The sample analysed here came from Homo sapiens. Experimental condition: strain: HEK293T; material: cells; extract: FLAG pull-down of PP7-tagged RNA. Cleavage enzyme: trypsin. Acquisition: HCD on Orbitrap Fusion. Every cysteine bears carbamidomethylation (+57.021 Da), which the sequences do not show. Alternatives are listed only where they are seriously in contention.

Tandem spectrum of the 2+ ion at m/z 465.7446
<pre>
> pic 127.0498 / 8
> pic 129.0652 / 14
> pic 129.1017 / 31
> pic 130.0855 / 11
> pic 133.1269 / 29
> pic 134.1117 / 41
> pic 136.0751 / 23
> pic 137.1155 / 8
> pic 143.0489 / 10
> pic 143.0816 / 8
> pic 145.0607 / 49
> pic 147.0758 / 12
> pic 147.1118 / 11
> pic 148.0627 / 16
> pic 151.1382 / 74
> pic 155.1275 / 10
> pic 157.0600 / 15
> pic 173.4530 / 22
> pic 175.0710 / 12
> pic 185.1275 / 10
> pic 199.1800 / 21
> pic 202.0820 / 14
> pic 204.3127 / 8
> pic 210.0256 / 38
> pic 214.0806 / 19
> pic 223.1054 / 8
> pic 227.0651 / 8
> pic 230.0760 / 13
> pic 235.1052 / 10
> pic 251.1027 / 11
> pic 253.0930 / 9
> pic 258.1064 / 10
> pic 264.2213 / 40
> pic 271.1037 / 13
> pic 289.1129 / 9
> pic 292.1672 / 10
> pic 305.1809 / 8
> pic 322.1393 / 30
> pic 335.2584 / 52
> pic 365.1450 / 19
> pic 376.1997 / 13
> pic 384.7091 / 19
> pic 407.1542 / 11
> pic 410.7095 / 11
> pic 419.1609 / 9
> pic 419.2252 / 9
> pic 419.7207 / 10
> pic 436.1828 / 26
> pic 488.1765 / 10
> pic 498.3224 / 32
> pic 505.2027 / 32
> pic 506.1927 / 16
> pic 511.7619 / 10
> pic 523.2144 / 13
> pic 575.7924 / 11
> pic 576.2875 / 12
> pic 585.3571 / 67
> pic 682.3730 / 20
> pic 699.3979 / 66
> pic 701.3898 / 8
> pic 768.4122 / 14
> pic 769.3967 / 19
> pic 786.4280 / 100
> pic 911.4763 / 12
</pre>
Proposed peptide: GSSNSYAIK[+4.0251]
Match probability: 99%
Calculated mass: 929.4756 Da
Mass error: -1.0 ppm
Explained intensity: 65%
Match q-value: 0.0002
Organism: Homo sapiens
Observed mass: 929.475 Da
Assignments:
| m/z | ion |
|---|---|
| 127.0498 | b2-H2O |
| 133.1269 | y1-H2O |
| 134.1117 | y1-NH3 |
| 136.0751 | imm. Y |
| 145.0607 | b2 |
| 147.0758 | int(SS-CO) |
| 151.1382 | y1 |
| 157.0600 | int(SS-H2O) |
| 175.0710 | int(SS) |
| 185.1275 | int(AI) |
| 202.0820 | int(SN) |
| 214.0806 | b3-H2O |
| 223.1054 | int(SY-CO) |
| 251.1027 | int(SY) |
| 264.2213 | y2 |
| 271.1037 | int(SSN-H2O) |
| 289.1129 | int(SSN) |
| 322.1393 | int(SYA) |
| 335.2584 | y3 |
| 365.1450 | int(NSY) |
| 384.7091 | y7-H2O++ |
| 436.1828 | int(NSYA) |
| 498.3224 | y4 |
| 585.3571 | y5 |
| 682.3730 | y6-NH3 |
| 699.3979 | y6 |
| 768.4122 | y7-H2O |
| 769.3967 | y7-NH3 |
| 786.4280 | y7 |